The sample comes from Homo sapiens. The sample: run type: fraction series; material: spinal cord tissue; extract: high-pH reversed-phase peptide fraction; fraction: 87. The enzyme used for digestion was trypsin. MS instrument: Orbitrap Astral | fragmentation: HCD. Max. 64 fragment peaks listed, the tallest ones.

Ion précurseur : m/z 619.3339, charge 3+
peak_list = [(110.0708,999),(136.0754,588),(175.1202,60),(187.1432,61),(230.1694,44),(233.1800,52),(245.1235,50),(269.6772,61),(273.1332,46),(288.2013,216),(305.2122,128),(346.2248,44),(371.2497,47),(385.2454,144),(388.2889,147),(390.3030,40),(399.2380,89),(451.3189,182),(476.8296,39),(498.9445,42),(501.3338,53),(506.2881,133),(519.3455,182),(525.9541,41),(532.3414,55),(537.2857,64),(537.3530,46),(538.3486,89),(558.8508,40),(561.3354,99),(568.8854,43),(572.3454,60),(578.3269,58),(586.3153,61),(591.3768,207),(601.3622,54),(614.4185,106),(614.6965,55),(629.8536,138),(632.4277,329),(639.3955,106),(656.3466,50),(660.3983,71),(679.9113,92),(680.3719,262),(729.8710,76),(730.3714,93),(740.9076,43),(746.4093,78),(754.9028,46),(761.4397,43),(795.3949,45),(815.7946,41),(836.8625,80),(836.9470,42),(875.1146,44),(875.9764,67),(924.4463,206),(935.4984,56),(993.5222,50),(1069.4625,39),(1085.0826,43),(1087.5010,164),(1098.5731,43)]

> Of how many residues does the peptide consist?
A total of 13 residues.

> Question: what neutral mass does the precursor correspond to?
Using (m/z − 1.00728) × 3, the mass is 1854.980 Da.

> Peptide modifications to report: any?
Yes, the peptide has a TMTpro tag on the N-terminus and deamidation on N7.

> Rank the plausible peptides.
[+304.2071]-LTIHYEN[+0.9840]GFTISR
P(correct): 0.99

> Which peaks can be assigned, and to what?
110.0708: H immonium | 136.0754: Y immonium | 632.4277: b3 | 680.3719: y6 | 924.4463: y8 | 519.3455: b2 | 1087.5010: y9 | 385.2454: b4^2 | 305.2122: cleaved tag | 614.4185: b3-H2O | 175.1202: y1 | 501.3338: b2-H2O | 245.1235: y2-NH3 | 795.3949: y7 | 390.3030: a1

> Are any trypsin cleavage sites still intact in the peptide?
No missed sites.

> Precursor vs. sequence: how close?
The deviation from the calculated m/z of 619.3340 is -0.1 ppm.